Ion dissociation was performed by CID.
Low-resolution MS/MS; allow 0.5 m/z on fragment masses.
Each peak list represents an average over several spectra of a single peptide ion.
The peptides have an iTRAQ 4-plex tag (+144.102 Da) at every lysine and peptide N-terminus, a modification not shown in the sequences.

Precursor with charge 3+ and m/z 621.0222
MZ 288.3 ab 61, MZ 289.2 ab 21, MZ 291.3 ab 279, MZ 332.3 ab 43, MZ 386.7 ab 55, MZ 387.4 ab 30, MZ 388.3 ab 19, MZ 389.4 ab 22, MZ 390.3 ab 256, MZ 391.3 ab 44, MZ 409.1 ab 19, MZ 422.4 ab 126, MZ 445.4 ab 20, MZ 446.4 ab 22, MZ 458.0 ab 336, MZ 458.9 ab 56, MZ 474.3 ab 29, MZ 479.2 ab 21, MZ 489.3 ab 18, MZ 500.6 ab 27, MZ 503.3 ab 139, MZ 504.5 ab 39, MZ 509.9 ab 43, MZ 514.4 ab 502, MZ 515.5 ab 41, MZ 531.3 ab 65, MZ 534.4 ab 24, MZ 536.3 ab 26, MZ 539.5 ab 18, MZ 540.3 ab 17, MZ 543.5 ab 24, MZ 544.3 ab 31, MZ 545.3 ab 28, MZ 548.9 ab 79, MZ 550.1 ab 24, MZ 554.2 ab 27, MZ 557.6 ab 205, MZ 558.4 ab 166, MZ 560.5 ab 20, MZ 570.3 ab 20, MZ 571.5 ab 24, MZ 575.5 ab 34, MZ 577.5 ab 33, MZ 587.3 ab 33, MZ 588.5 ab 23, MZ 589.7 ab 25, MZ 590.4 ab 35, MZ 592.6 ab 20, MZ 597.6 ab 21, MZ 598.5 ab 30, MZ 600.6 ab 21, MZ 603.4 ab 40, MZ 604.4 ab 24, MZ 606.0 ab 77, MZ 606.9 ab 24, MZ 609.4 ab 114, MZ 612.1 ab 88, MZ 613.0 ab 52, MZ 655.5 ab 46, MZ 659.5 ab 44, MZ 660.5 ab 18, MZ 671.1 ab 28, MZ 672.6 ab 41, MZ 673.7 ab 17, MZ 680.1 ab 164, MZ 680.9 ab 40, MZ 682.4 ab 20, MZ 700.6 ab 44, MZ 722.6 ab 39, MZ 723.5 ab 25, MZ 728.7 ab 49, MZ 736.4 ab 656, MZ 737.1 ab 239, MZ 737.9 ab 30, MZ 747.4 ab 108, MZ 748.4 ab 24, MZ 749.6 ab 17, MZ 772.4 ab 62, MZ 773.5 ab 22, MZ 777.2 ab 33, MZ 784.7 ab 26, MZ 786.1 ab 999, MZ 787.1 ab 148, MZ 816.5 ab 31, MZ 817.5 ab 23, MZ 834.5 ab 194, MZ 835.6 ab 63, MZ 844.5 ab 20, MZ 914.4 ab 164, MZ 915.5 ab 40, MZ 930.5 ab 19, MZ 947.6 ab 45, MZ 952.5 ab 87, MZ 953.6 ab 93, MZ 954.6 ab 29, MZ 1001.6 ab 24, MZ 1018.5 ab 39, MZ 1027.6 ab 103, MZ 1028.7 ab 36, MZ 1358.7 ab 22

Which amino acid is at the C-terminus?
Lysine, K.

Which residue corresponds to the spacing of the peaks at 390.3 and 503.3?
A residue mass of 113.1, that of leucine or isoleucine (L/I), matches the observed gap of 113.0.

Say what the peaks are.
mz,ion
786.1,b14 2+
736.4,b13 2+
514.4,b9 2+
458.0,b8 2+
291.3,y1
390.3,y2
557.6,b10 2+
834.5,y6
914.4,b8
680.1,b12 2+
503.3,y3
422.4,b7 2+
747.4,y5
1027.6,b9
531.3,b4
835.6,y6 iso1
772.4,b6
947.6,y7
391.3,y2 iso1
509.9,y8 2+
915.5,b8 iso1
504.5,y3 iso1
1018.5,y8
1028.7,b9 iso1
816.5,y6-H2O
474.3,y7 2+
748.4,y5 iso1
1358.7,b12
773.5,b6 iso1

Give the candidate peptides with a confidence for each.
ALDSQIAALSEDIVK
Confidence in the match: very high, 99%
Other candidates: none

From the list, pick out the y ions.
y1, y2, y3, y5, y6, y7 and y8.

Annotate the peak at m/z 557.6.
m/z 557.6, ion b10 2+, the first 10 residues (ALDSQIAALS), charge 2+.

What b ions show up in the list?
b4, b6, b7, b8, b9, b10, b12, b13 and b14.